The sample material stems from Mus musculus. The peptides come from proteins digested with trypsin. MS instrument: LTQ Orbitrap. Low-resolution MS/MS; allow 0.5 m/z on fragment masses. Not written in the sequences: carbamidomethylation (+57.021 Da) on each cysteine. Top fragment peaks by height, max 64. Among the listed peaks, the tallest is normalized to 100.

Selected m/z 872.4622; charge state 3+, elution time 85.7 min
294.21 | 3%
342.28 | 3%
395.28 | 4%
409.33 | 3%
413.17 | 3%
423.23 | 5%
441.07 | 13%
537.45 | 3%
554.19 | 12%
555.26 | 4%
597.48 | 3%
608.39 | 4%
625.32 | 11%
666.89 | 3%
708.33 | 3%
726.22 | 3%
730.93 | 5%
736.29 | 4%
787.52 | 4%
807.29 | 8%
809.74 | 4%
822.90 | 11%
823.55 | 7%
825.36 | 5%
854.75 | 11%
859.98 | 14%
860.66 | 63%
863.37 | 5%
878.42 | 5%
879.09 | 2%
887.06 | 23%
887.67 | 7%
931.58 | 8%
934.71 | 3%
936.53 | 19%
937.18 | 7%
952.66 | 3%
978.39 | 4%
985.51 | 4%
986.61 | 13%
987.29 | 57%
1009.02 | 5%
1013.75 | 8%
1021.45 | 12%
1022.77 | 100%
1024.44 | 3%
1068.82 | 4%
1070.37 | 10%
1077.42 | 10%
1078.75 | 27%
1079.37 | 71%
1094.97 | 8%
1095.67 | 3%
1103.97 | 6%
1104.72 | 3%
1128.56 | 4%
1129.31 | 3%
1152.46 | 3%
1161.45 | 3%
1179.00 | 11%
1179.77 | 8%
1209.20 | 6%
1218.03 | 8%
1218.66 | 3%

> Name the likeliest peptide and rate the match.
EETVLATVQALQTASHLSQQADLR(+6)
Confidence: confident, 99%

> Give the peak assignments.
y_19^2 1022.77, y_20^2 1079.37, y_18^2 987.29, y_16^2 887.06, y_8 936.53, b_4-H2O 441.07, b_5-H2O 554.19, y_22^2 1179.00, b_6-H2O 625.32, y_15^2 822.90, y_20-H2O^2 1070.37, y_19-H2O^2 1013.75, b_8-H2O 825.36, y_13^2 730.93, y_21^2 1128.56, y_6 736.29, y_5 608.39, y_14^2 787.52, b_5-H2O 13C 555.26, y_3 409.33, y_2 294.21, b_10-H2O 1024.44, y_12^2 666.89

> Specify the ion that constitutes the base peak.
The signal at m/z 1022.77 is annotated y_19^2: the last 19 residues (ATVQALQTASHLSQQADLR), charge 2+.

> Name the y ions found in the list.
y2, y3, y5, y6, y8, y12, y13, y14, y15, y16, y18, y19, y20, y21 and y22.

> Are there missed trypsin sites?
Missed cleavages: none.

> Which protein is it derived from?
Dolichyl-diphosphooligosaccharide--protein glycosyltransferase subunit 2 (Rpn2, Q9DBG6), residues 155 to 178.